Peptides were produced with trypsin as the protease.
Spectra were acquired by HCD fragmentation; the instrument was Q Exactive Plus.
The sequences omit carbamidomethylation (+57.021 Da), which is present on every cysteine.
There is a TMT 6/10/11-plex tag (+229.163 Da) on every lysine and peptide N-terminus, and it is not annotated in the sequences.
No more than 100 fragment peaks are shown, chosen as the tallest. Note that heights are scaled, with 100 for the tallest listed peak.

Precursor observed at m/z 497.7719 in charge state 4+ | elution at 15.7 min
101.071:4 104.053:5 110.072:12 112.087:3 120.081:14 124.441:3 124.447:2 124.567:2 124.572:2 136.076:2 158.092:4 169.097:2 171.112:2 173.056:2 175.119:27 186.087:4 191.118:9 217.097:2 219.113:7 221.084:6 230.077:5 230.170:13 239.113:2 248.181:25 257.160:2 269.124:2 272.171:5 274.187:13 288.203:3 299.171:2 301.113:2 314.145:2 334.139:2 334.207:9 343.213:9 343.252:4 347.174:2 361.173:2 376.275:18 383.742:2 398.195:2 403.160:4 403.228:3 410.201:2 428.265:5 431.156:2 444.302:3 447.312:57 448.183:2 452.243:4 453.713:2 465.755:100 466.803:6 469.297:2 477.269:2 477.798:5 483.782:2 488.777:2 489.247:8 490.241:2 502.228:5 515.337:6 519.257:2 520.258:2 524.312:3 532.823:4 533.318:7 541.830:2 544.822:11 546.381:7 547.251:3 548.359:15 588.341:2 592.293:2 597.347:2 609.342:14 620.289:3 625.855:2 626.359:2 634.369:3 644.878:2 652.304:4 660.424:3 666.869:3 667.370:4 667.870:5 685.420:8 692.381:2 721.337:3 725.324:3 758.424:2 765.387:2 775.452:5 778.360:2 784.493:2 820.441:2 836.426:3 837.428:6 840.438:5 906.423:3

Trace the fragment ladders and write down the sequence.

Neutral mass 1987.058 Da (precursor m/z 497.7719, 4+).

Series: y; read from: C-terminus; start: water plus a proton (19.018):
y1 376.275: +357.257 = K(+229.16)
y2 447.312: +71.037 = A
y3 548.359: +101.047 = T
y4 685.420: +137.061 = H
y5 784.493: +99.073 = V
Delta (MH+ - last y): 1203.57 = a gap, not read here

The b ions, taken from the N-terminus, build up from a proton (1.007):
b? 489.247: +488.240 = a gap, not read here
b? 620.289: +131.042 = M
b? 721.337: +101.048 = T
b? 778.360: +57.023 = G
b? 906.423: +128.063 = Q

Between the cleavages of b 906.423 and y 784.493, by the precursor mass: 298.16 = a gap, not read here

Sequence with mass gaps: {488.240}MTGQ{298.16}VHTAK.

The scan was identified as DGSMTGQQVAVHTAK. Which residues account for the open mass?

- [TMT6plex]-DGS: calculated 488.243, observed 488.240
- QVA: calculated 298.164, observed 298.16
Calculated mass 1987.056 Da; observed 1987.058 Da.

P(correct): 99%
Labelled peaks: 101.071 -> Imm-Q | 104.053 -> Imm-M | 110.072 -> Imm-H | 230.170 -> whole tag | 299.171 -> internal QVA | 314.145 -> internal GQQ | 334.207 -> y4-18^2 | 343.213 -> y4^2 | 376.275 -> y1 | 383.742 -> y5-18^2 | 428.265 -> y6^2 | 447.312 -> y2 | 477.798 -> y7^2 | 489.247 -> b3 | 532.823 -> y8-18^2 | 533.318 -> y8-17^2 | 541.830 -> y8^2 | 548.359 -> y3 | 592.293 -> a4 | 597.347 -> y9-17^2 | 620.289 -> b4 | 625.855 -> y10-17^2 | 626.359 -> y10-17^2+i | 634.369 -> y10^2 | 685.420 -> y4 | 721.337 -> b5 | 778.360 -> b6 | 784.493 -> y5 | 906.423 -> b7